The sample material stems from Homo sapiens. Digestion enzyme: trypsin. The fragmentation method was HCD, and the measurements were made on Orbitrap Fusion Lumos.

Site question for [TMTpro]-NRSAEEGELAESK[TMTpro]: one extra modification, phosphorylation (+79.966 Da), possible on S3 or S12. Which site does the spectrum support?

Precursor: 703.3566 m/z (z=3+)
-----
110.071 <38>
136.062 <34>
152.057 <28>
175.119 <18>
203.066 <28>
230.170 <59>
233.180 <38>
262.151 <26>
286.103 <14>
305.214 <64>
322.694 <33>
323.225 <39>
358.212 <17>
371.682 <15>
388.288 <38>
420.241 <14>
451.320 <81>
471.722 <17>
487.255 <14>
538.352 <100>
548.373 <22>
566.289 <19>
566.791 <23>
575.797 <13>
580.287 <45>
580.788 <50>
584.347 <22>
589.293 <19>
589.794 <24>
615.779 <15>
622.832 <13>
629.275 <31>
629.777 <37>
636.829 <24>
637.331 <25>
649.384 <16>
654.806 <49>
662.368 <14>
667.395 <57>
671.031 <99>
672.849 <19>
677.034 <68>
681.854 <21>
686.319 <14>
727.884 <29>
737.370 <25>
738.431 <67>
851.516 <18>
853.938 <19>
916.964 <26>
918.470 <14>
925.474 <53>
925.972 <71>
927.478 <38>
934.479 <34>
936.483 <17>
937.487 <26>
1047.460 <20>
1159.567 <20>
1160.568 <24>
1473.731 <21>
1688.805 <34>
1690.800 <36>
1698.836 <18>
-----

So it is S3: [TMTpro]-NRS[Phospho]AEEGELAESK[TMTpro]. Putting the modification on S3 matches y2 at 538.352, y3 at 667.395 and y4 at 738.431; putting it on S12 does not.

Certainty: 0.99
Marked peaks: intact tag at 305.21 | b3-H3PO4++ at 322.69 | b4-H3PO4++ at 358.21 | b3++ at 371.68 | y1 at 451.32 | b5++ at 471.72 | b6-H3PO4++ at 487.26 | y2 at 538.35 | b8-H3PO4++ at 580.29 | b8-H3PO4++ isotope at 580.79 | b8++ at 629.28 | b8++ isotope at 629.78 | b9-H3PO4++ at 636.83 | b9-H3PO4++ isotope at 637.33 | y3-H2O at 649.38 | y3 at 667.40 | y4 at 738.43 | y5 at 851.52 | b8-H3PO4 at 1159.57 | b8-H3PO4 isotope at 1160.57